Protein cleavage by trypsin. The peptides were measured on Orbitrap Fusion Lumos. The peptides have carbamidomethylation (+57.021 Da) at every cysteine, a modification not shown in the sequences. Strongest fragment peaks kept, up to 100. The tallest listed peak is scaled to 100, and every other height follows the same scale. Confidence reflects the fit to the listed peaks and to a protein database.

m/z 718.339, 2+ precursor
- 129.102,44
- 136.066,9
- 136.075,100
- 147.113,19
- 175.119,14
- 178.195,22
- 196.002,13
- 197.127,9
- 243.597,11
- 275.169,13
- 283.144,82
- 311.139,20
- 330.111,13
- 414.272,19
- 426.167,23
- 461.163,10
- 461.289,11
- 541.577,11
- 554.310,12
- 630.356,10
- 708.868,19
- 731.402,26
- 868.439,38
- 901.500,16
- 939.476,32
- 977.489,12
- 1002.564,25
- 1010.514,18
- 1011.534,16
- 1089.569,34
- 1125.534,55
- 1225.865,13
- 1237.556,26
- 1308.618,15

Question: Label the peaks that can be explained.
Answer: 129.10 -> y1-H2O; 136.08 -> imm. Y; 147.11 -> y1; 275.17 -> y2; 283.14 -> a2; 311.14 -> b2; 426.17 -> b3; 868.44 -> y7; 939.48 -> y8; 1010.51 -> y9; 1125.53 -> y10

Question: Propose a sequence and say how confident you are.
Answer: YFDAATTEYVQK
ID confidence: 99%

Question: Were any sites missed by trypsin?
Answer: There are none.